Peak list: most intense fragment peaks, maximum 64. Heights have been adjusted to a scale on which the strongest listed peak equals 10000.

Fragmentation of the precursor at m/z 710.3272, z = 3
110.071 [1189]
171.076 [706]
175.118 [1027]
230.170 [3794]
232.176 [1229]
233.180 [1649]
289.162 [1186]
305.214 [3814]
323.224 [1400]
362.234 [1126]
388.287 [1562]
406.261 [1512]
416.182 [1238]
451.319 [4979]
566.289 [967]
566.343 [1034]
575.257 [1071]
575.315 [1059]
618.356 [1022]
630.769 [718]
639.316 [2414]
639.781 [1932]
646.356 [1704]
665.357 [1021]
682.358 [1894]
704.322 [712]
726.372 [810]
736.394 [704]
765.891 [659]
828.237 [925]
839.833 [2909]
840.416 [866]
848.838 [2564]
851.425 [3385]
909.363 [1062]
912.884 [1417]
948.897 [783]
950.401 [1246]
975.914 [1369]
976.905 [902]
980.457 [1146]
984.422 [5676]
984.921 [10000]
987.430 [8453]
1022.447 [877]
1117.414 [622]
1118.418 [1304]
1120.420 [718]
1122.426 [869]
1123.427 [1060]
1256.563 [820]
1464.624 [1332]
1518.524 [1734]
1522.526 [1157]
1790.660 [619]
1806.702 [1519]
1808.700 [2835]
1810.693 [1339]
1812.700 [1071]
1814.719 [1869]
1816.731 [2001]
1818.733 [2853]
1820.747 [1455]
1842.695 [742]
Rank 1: (tmtpro)-TC(cam)VADESAENC(cam)DK(tmtpro) and a sodium ion in place of a proton (+21.982 Da), position not fixed by the fragments 90%
Taxon: Homo sapiens
Fragment annotation:
305.214,tag ion
406.261,b1
451.319,y1
566.289,b2
566.343,y2
575.257,y7++
630.769,y8-H2O++
639.781,y8++
665.357,b3
704.322,parent-H2O+++
726.372,y3
736.394,b4
840.416,y4
851.425,b5
980.457,b6
1464.624,y10

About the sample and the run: The sample under study is from Homo sapiens. Proteins were proteolysed with trypsin. MS2 spectra: HCD, acquired on Orbitrap Exploris 480.